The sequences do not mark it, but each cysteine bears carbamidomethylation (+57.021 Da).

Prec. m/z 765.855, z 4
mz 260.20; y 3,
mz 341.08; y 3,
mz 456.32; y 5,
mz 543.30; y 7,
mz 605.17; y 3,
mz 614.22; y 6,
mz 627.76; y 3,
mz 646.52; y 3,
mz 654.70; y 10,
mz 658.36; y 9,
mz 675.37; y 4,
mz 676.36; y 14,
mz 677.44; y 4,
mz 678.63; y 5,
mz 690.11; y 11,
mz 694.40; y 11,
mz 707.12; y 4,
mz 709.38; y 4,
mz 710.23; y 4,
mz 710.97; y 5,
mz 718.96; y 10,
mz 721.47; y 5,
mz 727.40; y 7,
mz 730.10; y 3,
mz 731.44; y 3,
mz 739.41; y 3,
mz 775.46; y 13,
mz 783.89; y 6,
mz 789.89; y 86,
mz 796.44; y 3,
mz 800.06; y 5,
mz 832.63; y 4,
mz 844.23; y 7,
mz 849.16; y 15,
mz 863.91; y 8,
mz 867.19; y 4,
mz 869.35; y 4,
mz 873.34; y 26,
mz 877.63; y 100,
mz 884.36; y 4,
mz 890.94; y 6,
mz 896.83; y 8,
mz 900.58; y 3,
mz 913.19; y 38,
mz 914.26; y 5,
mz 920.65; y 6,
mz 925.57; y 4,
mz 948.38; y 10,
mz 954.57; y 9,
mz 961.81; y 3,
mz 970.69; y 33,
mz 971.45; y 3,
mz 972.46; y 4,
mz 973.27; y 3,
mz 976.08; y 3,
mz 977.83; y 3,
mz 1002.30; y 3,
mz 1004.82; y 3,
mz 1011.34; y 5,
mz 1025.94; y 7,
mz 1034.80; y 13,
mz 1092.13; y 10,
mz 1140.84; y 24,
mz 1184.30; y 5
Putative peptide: VTTAASYSPDQDAGFLQMHDFFQQDLK
Confidence: firm
Not ruled out: nothing close
PTMs: none; Molecular formula: C136H198N34O45S; Calculated monoisotopic mass: 3059.3971 Da; Bonds covered: 14 of 26; Observed mass: 3059.391 Da
Annotated peaks: 260.20 is y2, 654.70 is b13++ or y10++, 676.36 is b7-H2O, 677.44 is b7-H2O isotope, 690.11 is y17+++, 694.40 is b7, 718.96 is y11++, 775.46 is y12++, 789.89 is y20+++, 849.16 is y13++, 873.34 is y22+++, 877.63 is y14++, 913.19 is y15++, 925.57 is y7, 954.57 is y25+++, 970.69 is y16++, 1034.80 is y17++, 1092.13 is y18++, 1140.84 is y19++, 1184.30 is y20++

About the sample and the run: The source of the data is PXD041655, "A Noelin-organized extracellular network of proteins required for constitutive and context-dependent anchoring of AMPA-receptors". Species in the dataset: Mus musculus and Rattus norvegicus. Experimental condition: method: Orbitrap Elite, nanoLC-MS/MS, CID top-10, positive; genotype: wild type; treatment: affinity purification with anti-GluA1-4 antibody mix. Digestion enzyme: trypsin. Peptides were fragmented with CID. MS2 resolution: low (0.5 m/z tolerance).